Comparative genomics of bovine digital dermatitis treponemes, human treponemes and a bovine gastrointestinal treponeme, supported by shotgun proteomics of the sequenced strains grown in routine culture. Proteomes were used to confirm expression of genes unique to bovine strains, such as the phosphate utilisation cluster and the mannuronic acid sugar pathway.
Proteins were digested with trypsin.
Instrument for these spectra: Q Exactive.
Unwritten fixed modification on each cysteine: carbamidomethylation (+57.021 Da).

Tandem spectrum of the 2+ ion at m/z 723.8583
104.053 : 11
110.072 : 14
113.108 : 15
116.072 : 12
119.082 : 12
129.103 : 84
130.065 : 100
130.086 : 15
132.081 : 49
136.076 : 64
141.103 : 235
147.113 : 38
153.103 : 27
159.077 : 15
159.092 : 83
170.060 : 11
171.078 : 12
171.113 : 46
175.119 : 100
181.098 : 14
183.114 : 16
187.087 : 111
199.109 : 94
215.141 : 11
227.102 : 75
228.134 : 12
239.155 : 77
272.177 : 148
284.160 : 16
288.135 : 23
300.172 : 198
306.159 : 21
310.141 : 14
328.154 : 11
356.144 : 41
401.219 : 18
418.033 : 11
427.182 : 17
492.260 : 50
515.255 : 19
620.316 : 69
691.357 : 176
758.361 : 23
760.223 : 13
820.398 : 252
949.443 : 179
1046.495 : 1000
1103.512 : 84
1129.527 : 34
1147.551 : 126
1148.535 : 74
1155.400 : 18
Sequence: LWTPEEAQSVMR
Certainty: 99%
Other possibilities: none in contention
PTMs: none
Theoretical neutral mass: 1445.6973 Da
Share of listed intensity explained: 70%
Bond coverage: 9 of 11
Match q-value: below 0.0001
Measured neutral mass: 1445.702 Da
Peak assignments:
mz,ion
104.053,imm(M)
159.092,imm(W)
171.113,internal-TP-CO
175.119,y1+
181.098,internal-TP-H2O
199.109,internal-TP
227.102,internal-PE
272.177,a2+
288.135,internal-WT
300.172,b2+
306.159,y2+
356.144,internal-PEE
401.219,b3+
427.182,internal-PEEA
492.260,y4+
620.316,y5+
691.357,y6+
820.398,y7+
949.443,y8+
1046.495,y9+
1129.527,y10-H2O+
1147.551,y10+